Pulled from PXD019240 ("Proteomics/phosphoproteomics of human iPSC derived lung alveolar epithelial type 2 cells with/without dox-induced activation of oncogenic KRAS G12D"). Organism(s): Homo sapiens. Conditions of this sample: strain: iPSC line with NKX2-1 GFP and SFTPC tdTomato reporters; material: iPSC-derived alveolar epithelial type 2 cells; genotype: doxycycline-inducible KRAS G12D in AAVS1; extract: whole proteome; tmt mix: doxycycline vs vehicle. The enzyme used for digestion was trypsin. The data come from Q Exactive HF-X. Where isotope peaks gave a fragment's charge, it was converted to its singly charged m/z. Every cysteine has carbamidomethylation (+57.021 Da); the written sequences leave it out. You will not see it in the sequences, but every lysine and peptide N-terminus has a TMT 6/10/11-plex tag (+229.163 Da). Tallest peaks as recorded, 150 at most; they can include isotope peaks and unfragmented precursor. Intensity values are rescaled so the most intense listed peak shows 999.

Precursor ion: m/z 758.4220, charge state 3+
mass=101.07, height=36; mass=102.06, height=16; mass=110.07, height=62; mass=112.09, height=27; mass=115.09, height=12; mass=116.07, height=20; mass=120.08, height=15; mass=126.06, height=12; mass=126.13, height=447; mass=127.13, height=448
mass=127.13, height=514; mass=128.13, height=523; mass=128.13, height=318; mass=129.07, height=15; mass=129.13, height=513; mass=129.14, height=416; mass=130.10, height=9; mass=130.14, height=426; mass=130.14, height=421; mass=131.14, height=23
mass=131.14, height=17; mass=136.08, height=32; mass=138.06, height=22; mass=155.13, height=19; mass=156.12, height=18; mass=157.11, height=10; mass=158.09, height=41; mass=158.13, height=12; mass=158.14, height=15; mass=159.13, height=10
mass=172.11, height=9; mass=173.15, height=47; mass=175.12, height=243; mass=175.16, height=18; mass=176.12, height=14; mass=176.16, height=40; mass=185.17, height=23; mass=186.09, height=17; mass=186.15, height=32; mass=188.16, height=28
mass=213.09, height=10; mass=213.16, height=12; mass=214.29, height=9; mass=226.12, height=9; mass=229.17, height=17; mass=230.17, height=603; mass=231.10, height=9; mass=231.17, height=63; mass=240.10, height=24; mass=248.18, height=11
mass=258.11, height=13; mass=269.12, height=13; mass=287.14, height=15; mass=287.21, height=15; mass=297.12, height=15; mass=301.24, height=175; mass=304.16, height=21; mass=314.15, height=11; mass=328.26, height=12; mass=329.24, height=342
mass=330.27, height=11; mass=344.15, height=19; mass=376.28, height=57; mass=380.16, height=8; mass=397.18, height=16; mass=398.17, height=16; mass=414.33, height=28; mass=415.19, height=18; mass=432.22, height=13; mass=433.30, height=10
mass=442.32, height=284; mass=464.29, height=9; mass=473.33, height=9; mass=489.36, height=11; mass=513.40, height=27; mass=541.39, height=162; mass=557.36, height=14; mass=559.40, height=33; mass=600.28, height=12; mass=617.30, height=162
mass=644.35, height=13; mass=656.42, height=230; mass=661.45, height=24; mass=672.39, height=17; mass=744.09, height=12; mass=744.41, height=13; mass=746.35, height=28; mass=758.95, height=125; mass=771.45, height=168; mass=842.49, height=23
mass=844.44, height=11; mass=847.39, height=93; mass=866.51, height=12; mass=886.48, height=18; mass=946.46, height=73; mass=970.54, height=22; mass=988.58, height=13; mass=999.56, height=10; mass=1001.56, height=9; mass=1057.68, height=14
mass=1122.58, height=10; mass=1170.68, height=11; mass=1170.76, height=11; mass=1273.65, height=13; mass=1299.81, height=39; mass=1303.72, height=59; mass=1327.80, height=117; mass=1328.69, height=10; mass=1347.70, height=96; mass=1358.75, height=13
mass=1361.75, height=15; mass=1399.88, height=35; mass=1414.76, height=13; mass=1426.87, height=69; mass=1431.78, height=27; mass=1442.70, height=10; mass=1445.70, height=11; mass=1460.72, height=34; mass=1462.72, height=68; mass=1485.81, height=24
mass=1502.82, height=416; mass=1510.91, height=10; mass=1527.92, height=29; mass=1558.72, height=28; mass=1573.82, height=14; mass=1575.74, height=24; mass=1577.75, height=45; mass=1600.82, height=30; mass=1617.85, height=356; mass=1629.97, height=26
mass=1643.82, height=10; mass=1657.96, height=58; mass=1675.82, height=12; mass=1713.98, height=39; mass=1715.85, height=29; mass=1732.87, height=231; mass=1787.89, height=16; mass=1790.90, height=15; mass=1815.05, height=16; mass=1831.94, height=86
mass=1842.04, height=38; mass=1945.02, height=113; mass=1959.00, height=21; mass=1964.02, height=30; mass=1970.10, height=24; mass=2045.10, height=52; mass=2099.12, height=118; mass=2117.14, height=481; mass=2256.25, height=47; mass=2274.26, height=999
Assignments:
175.12: y(1)
304.16: y(2)
432.22: y(3)
617.30: y(5)
746.35: y(6)
847.39: y(7)
946.46: y(8)
1303.72: y(9)
1431.78: y(10)
1502.82: y(11)
1617.85: y(12)
1732.87: y(13)
1831.94: y(14)
1945.02: y(15)
329.24: b(1)
442.32: b(2)
541.39: b(3)
656.42: b(4)
771.45: b(5)
842.49: b(6)
970.54: b(7)
1327.80: b(8)
1426.87: b(9)
1527.92: b(10)
1713.98: b(12)
1842.04: b(13)
1970.10: b(14)
157.11: y(1)-H2O
158.09: y(1)-NH3
287.14: y(2)-NH3
415.19: y(3)-NH3
600.28: y(5)-NH3
1414.76: y(10)-NH3
1600.82: y(12)-NH3
1715.85: y(13)-NH3
301.24: a(1)
414.33: a(2)
513.40: a(3)
1299.81: a(8)
185.17: internal LV-CO
186.09: internal GQ
213.09: internal TE-H2O
213.16: internal LV
231.10: internal TE
240.10: internal QE-H2O
258.11: internal QE
314.15: internal GQQ
557.36: internal AQK
672.39: internal DAQK
101.07: imm(Q)
102.06: imm(E)
112.09: imm(R-NH3)
230.17: tag ion
126.13: tag reporter
127.13: tag reporter
127.13: tag reporter
128.13: tag reporter
128.13: tag reporter
129.13: tag reporter
129.14: tag reporter
130.14: tag reporter
130.14: tag reporter
131.14: tag reporter
131.14: tag reporter
176.12: y(1) isotope
231.17: tag ion isotope
Peptide call: VLVN[Deamidated]DAQKVTEGQQER (very high, 99%)
Chemical formula: C91[13C]8H167N25[15N]2O33
Error: +0.6 ppm
Protein match: Transcription intermediary factor 1-beta (TRIM28, Q13263)
Position in protein: 312-327
Organism: Homo sapiens
Order not fixed by the main ion series: none